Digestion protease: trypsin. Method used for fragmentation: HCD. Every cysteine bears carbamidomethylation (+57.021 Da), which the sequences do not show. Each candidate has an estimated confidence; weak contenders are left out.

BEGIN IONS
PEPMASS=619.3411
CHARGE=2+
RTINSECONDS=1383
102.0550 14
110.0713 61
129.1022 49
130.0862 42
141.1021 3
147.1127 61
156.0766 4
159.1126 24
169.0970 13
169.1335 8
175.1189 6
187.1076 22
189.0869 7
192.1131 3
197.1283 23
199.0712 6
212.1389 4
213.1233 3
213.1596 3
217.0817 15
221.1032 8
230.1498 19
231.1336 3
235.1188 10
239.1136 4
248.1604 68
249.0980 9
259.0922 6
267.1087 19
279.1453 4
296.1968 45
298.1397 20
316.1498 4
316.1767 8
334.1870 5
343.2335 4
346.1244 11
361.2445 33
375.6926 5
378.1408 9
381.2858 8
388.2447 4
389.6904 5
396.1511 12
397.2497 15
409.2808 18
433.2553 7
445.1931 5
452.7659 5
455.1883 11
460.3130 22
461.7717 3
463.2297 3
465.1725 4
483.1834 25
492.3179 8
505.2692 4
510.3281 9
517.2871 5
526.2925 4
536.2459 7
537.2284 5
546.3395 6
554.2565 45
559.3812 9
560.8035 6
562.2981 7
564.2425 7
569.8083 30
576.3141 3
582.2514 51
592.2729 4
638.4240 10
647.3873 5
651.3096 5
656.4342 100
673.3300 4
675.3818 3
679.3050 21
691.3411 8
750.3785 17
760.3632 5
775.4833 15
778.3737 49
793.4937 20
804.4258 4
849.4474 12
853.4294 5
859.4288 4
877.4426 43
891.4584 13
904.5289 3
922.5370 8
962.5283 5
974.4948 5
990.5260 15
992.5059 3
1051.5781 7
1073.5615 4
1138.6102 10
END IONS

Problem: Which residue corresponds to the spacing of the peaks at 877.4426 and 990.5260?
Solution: The gap is 113.0834, which matches leucine or isoleucine (L/I), residue mass 113.0841.

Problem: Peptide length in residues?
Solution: Residue count: 11.

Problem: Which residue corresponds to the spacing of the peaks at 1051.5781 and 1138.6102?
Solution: Between the peaks lies a gap of 87.0321, matching serine (S), for which the residue mass is 87.0320.

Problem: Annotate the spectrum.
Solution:
  147.1127 y1
  248.1604 y2
  361.2445 y3
  460.3130 y4
  559.3812 y5
  656.4342 y6
  793.4937 y7
  397.2497 y7 2+
  922.5370 y8
  461.7717 y8 2+
  1051.5781 y9
  526.2925 y9 2+
  1138.6102 y10
  569.8083 y10 2+
  187.1076 b2
  316.1498 b3
  445.1931 b4
  582.2514 b5
  679.3050 b6
  778.3737 b7
  389.6904 b7 2+
  877.4426 b8
  990.5260 b9
  129.1022 y1-H2O
  130.0862 y1-NH3
  230.1498 y2-H2O
  231.1336 y2-NH3
  343.2335 y3-H2O
  638.4240 y6-H2O
  775.4833 y7-H2O
  388.2447 y7-H2O 2+
  904.5289 y8-H2O
  452.7659 y8-H2O 2+
  517.2871 y9-H2O 2+
  560.8035 y10-H2O 2+
  169.0970 b2-H2O
  298.1397 b3-H2O
  564.2425 b5-H2O
  760.3632 b7-H2O
  859.4288 b8-H2O
  1073.5615 b10-H2O
  159.1126 a2
  554.2565 a5
  651.3096 a6
  750.3785 a7
  849.4474 a8
  962.5283 a9
  169.1335 int(PV-CO)
  189.0869 int(SQ[Deamidated]-CO)
  197.1283 int(PV)
  199.0712 int(SQ[Deamidated]-H2O)
  213.1596 int(VL)
  217.0817 int(SQ[Deamidated])
  235.1188 int(HP)
  239.1136 int(EH-CO)
  249.0980 int(EH-H2O)
  259.0922 int(Q[Deamidated]E)
  267.1087 int(EH)
  296.1968 int(PVV)
  334.1870 int(HPV)
  346.1244 int(SQ[Deamidated]E)
  378.1408 int(Q[Deamidated]EH-H2O)
  396.1511 int(Q[Deamidated]EH)
  409.2808 int(PVVL)
  433.2553 int(HPVV)
  463.2297 int(EHPV)
  483.1834 int(SQ[Deamidated]EH)
  510.3281 int(PVVLT)
  102.0550 immonium E
  110.0713 immonium H

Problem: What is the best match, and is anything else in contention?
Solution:
1) VSQ[Deamidated]EHPVVLTK - very strong, 99%

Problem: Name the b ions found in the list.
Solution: b2, b3, b4, b5, b6, b7, b8 and b9.

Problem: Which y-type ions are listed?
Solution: y1, y2, y3, y4, y5, y6, y7, y8, y9 and y10.

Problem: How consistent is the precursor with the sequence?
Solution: The error is -3.0 ppm relative to the theoretical m/z of 619.3430.

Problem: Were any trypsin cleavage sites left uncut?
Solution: Missed sites: 0.